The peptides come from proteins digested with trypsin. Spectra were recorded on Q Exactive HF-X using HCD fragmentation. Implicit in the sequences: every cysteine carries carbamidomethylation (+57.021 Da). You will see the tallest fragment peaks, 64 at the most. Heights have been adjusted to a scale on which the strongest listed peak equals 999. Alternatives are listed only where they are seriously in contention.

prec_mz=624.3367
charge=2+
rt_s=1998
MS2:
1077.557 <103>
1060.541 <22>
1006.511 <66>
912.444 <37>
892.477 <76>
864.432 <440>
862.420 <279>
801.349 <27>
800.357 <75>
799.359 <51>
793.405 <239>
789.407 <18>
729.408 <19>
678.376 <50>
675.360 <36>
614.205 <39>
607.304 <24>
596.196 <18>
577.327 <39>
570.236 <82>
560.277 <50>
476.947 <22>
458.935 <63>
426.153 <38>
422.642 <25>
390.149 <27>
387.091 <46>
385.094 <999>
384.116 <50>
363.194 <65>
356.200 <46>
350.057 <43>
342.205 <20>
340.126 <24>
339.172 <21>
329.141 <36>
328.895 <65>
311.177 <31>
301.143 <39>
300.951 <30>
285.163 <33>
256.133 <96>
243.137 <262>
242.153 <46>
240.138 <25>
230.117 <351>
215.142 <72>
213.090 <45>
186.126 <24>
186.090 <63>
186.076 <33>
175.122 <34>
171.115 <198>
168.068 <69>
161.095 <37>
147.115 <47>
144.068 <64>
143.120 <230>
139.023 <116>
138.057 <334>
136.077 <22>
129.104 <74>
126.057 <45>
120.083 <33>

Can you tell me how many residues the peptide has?
Residue count: 12.

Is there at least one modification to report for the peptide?
Yes. The peptide carries the following: deamidation on N6.

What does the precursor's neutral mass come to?
Neutral mass = 2 × (m/z − 1.00728) = 1246.659 Da.

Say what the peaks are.
y1-18 = 129.104, a2 = 143.120, y1 = 147.115, b2 = 171.115, b3 = 242.153, b4-17 = 339.172, b4 = 356.200, y3 = 363.194, y5 = 577.327, y6 = 678.376, y7 = 793.405, y8 = 892.477, y9 = 1006.511, y10-17 = 1060.541, y10 = 1077.557

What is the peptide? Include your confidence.
- AVANVN[+0.9840]TTISEK (prob. 99%)

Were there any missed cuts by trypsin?
No.

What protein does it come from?
Enolase (eno, A0A1D2K5L8, Brochothrix thermosphacta), residues 67 to 78.

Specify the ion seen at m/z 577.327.
The peak at m/z 577.327 is assigned to y5, which represents the last 5 residues (TISEK), charge 1+.

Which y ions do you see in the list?
y1, y3, y5, y6, y7, y8, y9 and y10.